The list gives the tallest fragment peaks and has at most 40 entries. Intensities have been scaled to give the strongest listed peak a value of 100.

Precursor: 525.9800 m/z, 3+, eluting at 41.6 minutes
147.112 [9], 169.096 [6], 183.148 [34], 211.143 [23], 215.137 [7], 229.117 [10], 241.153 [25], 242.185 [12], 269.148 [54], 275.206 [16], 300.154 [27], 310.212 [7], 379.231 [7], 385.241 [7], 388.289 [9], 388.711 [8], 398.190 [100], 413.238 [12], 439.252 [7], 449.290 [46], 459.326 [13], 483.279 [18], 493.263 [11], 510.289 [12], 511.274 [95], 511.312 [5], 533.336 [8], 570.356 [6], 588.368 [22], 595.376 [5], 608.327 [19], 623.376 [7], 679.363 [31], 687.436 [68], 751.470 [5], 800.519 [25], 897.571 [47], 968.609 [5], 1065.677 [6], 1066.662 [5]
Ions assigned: y1 = 147.11, internal PA = 169.10, internal LP-CO = 183.15, internal LP = 211.14, internal VE = 229.12, a2 = 241.15, internal LK = 242.19, b2 = 269.15, y2 = 275.21, internal VEA = 300.15, internal PIV = 310.21, internal LPAP = 379.23, y3 = 388.29, b3 = 398.19, internal IVEA = 413.24, internal PIVE = 439.25, y8^2 = 449.29, y4 = 459.33, a4 = 483.28, b4-H2O = 493.26, internal PIVEA = 510.29, b4 = 511.27, y10^2 = 533.34, y5-H2O = 570.36, y5 = 588.37, b5 = 608.33, internal PIVEAL = 623.38, b6 = 679.36, y6 = 687.44, y7 = 800.52, y8 = 897.57, y9 = 968.61
Plausible peptides:
- [Delta:H(2)C(2)]-LEELPAPIVEALKK (90%)
Modifications: an acetaldehyde adduct on the N-terminus; Error: -6.4 ppm; Backbone bonds with an ion: 12 of 13; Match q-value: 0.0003; From protein: DUF2874 domain containing protein (Fjoh_0643, A5FM86); Species: Flavobacterium johnsoniae; Measured neutral mass: 1574.918 Da; Order not shown by the fragments: L1-E2

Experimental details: Sample source (organism): Flavobacterium johnsoniae UW101. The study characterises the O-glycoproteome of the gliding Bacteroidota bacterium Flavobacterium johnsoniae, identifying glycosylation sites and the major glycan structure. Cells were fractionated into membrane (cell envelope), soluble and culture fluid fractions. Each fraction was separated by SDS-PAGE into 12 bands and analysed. Recorded for this sample: strain: UW101; material: soluble fraction; extract: SDS-PAGE gel bands, trypsin digest. For digestion, trypsin was used. MS instrument: Orbitrap Fusion Lumos.